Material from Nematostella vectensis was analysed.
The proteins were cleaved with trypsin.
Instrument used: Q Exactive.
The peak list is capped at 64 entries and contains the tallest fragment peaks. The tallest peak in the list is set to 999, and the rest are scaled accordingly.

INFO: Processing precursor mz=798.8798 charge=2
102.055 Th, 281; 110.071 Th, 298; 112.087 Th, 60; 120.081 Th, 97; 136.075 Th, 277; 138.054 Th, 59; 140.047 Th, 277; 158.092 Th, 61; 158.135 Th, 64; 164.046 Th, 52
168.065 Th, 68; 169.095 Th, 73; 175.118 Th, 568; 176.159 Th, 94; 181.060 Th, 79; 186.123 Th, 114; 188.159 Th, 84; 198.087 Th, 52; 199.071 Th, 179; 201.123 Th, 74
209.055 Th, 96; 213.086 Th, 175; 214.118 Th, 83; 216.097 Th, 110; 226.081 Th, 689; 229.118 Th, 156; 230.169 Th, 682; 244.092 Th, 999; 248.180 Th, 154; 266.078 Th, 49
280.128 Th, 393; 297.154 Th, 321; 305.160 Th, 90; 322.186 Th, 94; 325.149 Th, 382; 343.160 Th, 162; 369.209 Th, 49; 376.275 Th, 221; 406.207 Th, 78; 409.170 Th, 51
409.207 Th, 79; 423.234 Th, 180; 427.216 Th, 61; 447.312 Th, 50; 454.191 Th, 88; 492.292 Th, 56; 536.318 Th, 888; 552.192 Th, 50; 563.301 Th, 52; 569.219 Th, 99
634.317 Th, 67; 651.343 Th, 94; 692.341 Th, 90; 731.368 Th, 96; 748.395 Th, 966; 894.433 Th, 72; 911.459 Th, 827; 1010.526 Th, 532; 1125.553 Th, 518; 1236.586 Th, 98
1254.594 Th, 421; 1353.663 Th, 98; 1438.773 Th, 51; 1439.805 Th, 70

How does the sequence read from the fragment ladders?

The precursor at m/z 798.8798 with charge 2+ has a neutral mass of 1595.745 Da.

y series read C-terminus first; origin at water plus a proton (19.018):
y1 175.118: +156.100 = R
y2 322.186: +147.068 = F
y3 423.234: +101.048 = T
y4 536.318: +113.084 = L/I
y5 651.343: +115.025 = D
y6 748.395: +97.052 = P
y7 911.459: +163.064 = Y
y8 1010.526: +99.067 = V
y9 1125.553: +115.027 = D
y10 1254.594: +129.041 = E
y11 1353.663: +99.069 = V
Step from the last y ion to MH+: 243.09 = maybe D + Q, or E + N, or G + W; order not shown

b series, read from the N-terminus, beginning at a proton (1.007):
b2 244.092: +243.085 = maybe D + Q, or E + N, or G + W; order not shown
b3 343.160: +99.068 = V

Sequence with mass gaps: {243.085}VEDVYPDLTFR. Read L as L or I.

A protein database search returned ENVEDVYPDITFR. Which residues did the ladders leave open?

EN weighs 243.086, for the gap of 243.085.
Total: 1595.747 Da calculated, 1595.745 Da from the precursor.

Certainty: 99%
Assigned peaks: 102.055 (a1), 112.087 (imm. R-NH3), 120.081 (imm. F), 136.075 (imm. Y), 158.092 (y1-NH3), 175.118 (y1), 186.123 (internal-NV-CO), 201.123 (internal-VE-CO), 213.086 (internal-PD), 214.118 (internal-NV), 216.097 (a2), 226.081 (b2-H2O), 229.118 (internal-VE), 244.092 (b2), 305.160 (y2-NH3), 322.186 (y2), 325.149 (b3-H2O), 343.160 (b3), 406.207 (y3-NH3), 423.234 (y3), 427.216 (internal-PDIT), 454.191 (b4-H2O), 536.318 (y4), 569.219 (b5-H2O), 634.317 (y5-NH3), 651.343 (y5), 731.368 (y6-NH3), 748.395 (y6), 894.433 (y7-NH3), 911.459 (y7), 1010.526 (y8), 1125.553 (y9), 1236.586 (y10-H2O), 1254.594 (y10), 1353.663 (y11)